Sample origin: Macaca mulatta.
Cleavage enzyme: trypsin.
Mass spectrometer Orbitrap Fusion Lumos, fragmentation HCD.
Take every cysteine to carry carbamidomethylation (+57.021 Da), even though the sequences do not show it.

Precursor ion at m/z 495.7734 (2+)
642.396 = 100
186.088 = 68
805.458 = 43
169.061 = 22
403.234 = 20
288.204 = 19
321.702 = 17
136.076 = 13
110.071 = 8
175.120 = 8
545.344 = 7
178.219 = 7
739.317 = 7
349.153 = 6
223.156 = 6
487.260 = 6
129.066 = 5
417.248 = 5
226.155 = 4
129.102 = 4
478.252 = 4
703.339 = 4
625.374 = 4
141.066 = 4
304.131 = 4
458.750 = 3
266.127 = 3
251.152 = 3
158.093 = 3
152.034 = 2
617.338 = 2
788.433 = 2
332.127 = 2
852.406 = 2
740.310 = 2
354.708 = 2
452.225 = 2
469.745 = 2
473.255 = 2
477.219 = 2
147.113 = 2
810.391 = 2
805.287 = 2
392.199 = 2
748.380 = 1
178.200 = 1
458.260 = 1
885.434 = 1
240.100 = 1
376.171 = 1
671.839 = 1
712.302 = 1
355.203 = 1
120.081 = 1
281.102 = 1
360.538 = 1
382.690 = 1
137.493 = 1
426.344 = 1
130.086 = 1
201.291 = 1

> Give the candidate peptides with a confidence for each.
GQYPKELR, 0.99

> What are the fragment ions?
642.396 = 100 y5+
186.088 = 68 b2+
805.458 = 43 y6+
169.061 = 22 b2-NH3+
403.234 = 20 y6++
288.204 = 19 y2+
321.702 = 17 y5++
136.076 = 13 immonium Y
110.071 = 8 ?
175.120 = 8 y1+
545.344 = 7 y4+
178.219 = 7 ?
739.317 = 7 ?
349.153 = 6 b3+
223.156 = 6 ?
487.260 = 6 precursor-NH3++
129.066 = 5 ?
417.248 = 5 y3+
226.155 = 4 int PK
129.102 = 4 ?
478.252 = 4 ?
703.339 = 4 b6+
625.374 = 4 y5-NH3+
141.066 = 4 ?
304.131 = 4 ?
458.750 = 3 y7-NH3++
266.127 = 3 ?
251.152 = 3 ?
158.093 = 3 a2+
152.034 = 2 ?
617.338 = 2 ?
788.433 = 2 y6-NH3+
332.127 = 2 b3-NH3+
852.406 = 2 ?
740.310 = 2 ?
354.708 = 2 ?
452.225 = 2 ?
469.745 = 2 ?
473.255 = 2 ?
477.219 = 2 ?
147.113 = 2 ?
810.391 = 2 ?
805.287 = 2 ?
392.199 = 2 ?
748.380 = 1 ?
178.200 = 1 ?
458.260 = 1 y7-H2O++
885.434 = 1 ?
240.100 = 1 ?
376.171 = 1 ?
671.839 = 1 ?
712.302 = 1 ?
355.203 = 1 ?
120.081 = 1 ?
281.102 = 1 ?
360.538 = 1 ?
382.690 = 1 ?
137.493 = 1 ?
426.344 = 1 ?
130.086 = 1 ?
201.291 = 1 ?

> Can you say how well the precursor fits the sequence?
The mass error is +2.8 ppm, as the calculated m/z is 495.7720.